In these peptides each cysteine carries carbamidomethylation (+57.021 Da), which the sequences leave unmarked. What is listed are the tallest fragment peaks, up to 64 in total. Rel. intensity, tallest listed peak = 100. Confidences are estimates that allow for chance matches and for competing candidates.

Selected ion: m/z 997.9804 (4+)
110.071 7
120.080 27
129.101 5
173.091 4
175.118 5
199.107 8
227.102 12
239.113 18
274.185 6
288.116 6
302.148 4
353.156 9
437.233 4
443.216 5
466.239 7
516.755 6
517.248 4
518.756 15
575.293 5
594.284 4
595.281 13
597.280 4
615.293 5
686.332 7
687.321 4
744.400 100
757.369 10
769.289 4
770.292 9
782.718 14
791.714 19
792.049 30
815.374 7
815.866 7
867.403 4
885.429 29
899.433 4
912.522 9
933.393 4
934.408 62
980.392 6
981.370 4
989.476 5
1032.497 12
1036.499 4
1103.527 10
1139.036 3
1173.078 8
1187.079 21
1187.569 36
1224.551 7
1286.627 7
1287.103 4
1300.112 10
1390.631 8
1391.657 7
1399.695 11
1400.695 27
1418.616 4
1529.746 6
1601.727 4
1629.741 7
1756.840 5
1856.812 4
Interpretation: KEIEDAAQFATADPEPPLEELGYHIYSS(+27.99)DPPFEVR (20%); or KEIEDAAQFATADPEPPLEELGYHIYS(+27.99)SDPPFEVR (20%)
The fragments leave the site open.
Measured neutral mass: 3987.892 Da
Fragment matches, assuming the first: 175.118 [y1 +R] | 274.185 [y2 +V] | 744.400 [y6] | 1224.551 [y10] | 1187.079 [y20²⁺] | 791.714 [y20³⁺] | 1300.112 [y22²⁺ +PE] | 615.293 [b5] | 686.332 [b6 +A] | 757.369 [b7 +A] | 885.429 [b8 +Q] | 443.216 [b8²⁺] | 1032.497 [b9 +F] | 516.755 [b9²⁺] | 1103.527 [b10 +A] | 1390.631 [b13 +TAD] | 597.280 [b5-H2O] | 867.403 [b8-H2O] | 1187.569 [b11-NH3] | 594.284 [b11-NH3²⁺] | 687.321 [b13-NH3²⁺] | 1139.036 [b21-H2O²⁺] | 173.091 [internal-AT] | 199.107 [internal-PE-CO] | 227.102 [internal-PE] | 288.116 [internal-TAD] | 437.233 [internal-EPPL] | 110.071 [imm H] | 120.080 [imm F] | 517.248 [b9²⁺ iso1] | 792.049 [y20³⁺ iso1] | 1391.657 [b13 iso1]

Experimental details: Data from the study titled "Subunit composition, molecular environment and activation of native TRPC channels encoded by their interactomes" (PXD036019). Species in the dataset: Mus musculus and Rattus norvegicus. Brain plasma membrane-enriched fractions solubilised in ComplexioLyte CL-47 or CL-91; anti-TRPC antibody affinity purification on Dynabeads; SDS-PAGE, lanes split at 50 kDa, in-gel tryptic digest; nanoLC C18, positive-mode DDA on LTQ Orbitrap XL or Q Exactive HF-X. Recorded for this sample: material: brain plasma membrane-enriched fraction; genotype: TRPC1 knockout; treatment: affinity purification with anti-TRPC1 antibodies (1A+1B); extract: solubilised in ComplexioLyte CL-91. The proteins underwent trypsin digestion.